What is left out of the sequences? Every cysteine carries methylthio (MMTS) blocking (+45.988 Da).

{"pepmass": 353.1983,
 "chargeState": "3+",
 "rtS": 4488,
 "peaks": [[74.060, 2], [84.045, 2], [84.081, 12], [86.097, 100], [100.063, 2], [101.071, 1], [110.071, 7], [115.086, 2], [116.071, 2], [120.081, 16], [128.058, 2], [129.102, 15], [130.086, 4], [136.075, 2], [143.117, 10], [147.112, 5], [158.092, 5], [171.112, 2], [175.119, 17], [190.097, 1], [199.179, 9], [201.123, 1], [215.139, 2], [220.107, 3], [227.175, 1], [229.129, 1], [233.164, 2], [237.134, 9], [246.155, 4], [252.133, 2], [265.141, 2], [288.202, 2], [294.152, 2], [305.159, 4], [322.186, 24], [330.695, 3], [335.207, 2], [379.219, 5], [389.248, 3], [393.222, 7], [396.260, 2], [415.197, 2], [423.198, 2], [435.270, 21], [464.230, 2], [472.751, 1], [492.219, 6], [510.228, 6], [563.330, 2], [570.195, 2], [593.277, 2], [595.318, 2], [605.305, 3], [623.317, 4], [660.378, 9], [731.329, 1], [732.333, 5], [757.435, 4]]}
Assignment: VHGESLIFR
Match confidence: 99%
Competing matches: n/a
PTMs: none | Formula: C48H76N14O13 | Mass error: +1.4 ppm | Cleavages seen: 7 of 8 | Source protein: Protein BCH2 (BCH2, P36122) | Position in protein: 50-58 | Precursor neutral mass: 1056.573 Da | Order not fixed by the main ion series: V1-H2
Fragment matches:
ion	m/z
Imm-E-18	84.045
Imm-L/I	86.097
Imm-H	110.071
Imm-F	120.081
y1-17	158.092
y1	175.119
internal-LI-28	199.179
internal-SL	201.123
internal-LI	227.175
b2	237.134
b3	294.152
y2-17	305.159
y2	322.186
b4	423.198
y3	435.270
b5-18	492.219
b5	510.228
a6	595.318
b6-18	605.305
b6	623.317
Probable co-eluting peptide: AVKPPGLFAR (3+), giving b2 171.112, y2 246.155, y3 393.222, b4 396.260, y5 563.330, y6 660.378, y7 757.435

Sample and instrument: Sampled organism(s): Saccharomyces cerevisiae. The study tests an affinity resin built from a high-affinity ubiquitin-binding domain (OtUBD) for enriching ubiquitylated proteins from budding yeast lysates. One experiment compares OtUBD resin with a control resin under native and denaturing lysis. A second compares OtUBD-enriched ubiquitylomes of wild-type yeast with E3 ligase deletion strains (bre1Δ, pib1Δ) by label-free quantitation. Sample details: material: whole cell lysate, affinity pulldown eluate; medium: YPD; time: mid-exponential phase. Proteins were cut into peptides with trypsin. The experiment used Q Exactive as its mass spectrometer.